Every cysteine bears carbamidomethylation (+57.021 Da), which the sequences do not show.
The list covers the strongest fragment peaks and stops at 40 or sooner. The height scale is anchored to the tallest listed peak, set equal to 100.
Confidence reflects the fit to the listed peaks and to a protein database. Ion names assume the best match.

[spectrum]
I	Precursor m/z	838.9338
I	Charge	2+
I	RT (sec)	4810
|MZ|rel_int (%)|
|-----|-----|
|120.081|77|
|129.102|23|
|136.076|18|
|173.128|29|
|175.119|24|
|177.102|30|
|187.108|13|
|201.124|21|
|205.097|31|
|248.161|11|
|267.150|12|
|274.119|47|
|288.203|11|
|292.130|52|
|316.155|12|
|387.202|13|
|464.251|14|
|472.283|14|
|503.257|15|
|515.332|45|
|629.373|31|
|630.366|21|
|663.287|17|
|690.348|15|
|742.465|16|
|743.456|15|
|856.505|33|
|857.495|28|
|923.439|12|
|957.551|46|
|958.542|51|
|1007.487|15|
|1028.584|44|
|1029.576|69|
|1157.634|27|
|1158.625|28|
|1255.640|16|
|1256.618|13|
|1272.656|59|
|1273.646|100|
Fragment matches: 120.08 is Imm-F, 173.13 is internal SL-CO, 175.12 is y1, 177.10 is a2, 201.12 is internal SL, 205.10 is b2, 274.12 is b3-H2O, 288.20 is y2, 292.13 is b3, 387.20 is b4-H2O, 515.33 is y5, 629.37 is y6, 742.47 is y7, 856.51 is y8, 957.55 is y9, 1028.58 is y10, 1157.63 is y11, 1255.64 is y12-NH3, 1272.66 is y12
Sequences that fit:
  GFSLDEATNLNGGLLR: 99%
Mods: none | Molecular formula: C72H117N21O25 | Calculated mass: 1675.8529 Da | Error: +0.1 ppm | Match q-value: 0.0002 | Taxon: Homo sapiens | Measured neutral mass: 1675.853 Da | Stretches of unproven order: G1-F2, G12-L14

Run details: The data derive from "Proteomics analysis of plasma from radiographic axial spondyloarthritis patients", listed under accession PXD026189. The analysed material came from Homo sapiens. Plasma proteomics of biologic-naive axial spondyloarthritis patients before and during treatment with the TNF inhibitor adalimumab, sampled at baseline, day 3-5, week 2 and week 14. Patients were classified as responders or non-responders by ASAS20 at week 14 to find markers of treatment effect and response. Sample details: material: depleted plasma; time: baseline; treatment: none (pre-treatment); clinical group: axial spondyloarthritis, responder. Digested with trypsin. Spectra were acquired on Q Exactive HF.